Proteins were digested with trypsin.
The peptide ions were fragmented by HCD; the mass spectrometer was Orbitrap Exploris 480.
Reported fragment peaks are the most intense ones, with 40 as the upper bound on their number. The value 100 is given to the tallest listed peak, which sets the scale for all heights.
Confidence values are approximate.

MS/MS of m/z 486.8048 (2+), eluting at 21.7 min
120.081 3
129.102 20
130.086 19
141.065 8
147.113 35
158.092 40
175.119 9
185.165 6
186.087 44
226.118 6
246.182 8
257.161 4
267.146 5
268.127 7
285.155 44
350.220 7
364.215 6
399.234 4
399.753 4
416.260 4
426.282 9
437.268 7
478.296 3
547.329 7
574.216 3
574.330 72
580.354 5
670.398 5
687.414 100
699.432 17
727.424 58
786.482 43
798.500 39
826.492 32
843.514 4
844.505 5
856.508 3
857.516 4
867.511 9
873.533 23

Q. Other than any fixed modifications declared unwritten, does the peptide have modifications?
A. Modifications to report: none.

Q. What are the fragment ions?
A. y1 +K (147.113) | y2 +V (246.182) | y5 +PGF (547.329) | y8 +GLR (873.533) | y8++ (437.268) | b4 (426.282) | b6 +PG (580.354) | b7 +F (727.424) | b7++ (364.215) | b8 +V (826.492) | y1-NH3 (130.086) | y8-NH3 (856.508) | a2 (129.102) | a7 (699.432) | a8 (798.500) | imm. F (120.081)

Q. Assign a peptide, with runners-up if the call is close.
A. VGLRPGFVK
Conf.: 99%
Other candidates: none in contention

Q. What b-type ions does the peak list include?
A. b4, b6, b7 and b8.

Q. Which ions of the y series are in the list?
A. y1, y2, y5 and y8.

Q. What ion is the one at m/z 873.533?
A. Ion: y8. m/z: 873.533. Corresponds to the last 8 residues (GLRPGFVK), charge 1+.